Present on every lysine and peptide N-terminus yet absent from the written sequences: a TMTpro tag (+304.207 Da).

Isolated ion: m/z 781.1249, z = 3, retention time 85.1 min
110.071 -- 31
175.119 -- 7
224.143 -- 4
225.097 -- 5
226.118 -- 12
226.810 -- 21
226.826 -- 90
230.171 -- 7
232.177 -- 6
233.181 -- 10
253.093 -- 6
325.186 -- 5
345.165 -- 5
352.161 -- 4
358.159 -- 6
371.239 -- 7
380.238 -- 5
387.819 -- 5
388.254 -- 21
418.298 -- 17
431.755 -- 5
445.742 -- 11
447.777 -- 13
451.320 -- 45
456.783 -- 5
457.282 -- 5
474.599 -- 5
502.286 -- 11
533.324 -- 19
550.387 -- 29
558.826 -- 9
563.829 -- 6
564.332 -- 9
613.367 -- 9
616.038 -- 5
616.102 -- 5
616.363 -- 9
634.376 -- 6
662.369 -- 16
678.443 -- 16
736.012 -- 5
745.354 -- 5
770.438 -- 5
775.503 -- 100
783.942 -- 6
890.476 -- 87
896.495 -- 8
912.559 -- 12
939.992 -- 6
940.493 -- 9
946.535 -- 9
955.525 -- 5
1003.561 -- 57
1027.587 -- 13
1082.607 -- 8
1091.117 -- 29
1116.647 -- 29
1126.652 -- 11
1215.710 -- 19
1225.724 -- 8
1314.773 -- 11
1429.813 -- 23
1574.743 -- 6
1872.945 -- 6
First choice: LDELDLIVVDHPQVK (secure, 99%)
PTMs: only the fixed ones
Formula: C94[13C]14H179N21[15N]4O31
Ions assigned: imm. H = 110.071; internal DH-CO = 225.097; internal PQ = 226.118; internal DH = 253.093; internal PQV = 325.186; internal VDH = 352.161; internal DEL = 358.159; y4++ = 388.254; b1+ = 418.298; y1+ = 451.320; y5++ = 456.783; y5++ M+1 = 457.282; b2+ = 533.324; y2+ = 550.387; y7++ = 563.829; y8++ = 613.367; a3+ = 634.376; b3+ = 662.369; y3+ = 678.443; y4+ = 775.503; b11++ = 783.942; b5+ = 890.476; b13++ = 896.495; y5+ = 912.559; b6+ = 1003.561; y6+ = 1027.587; b7+ = 1116.647; y7+ = 1126.652; b8+ = 1215.710; y8+ = 1225.724; b9+ = 1314.773; b10+ = 1429.813

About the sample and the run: For digestion, trypsin was used. Data acquired on Orbitrap Fusion Lumos.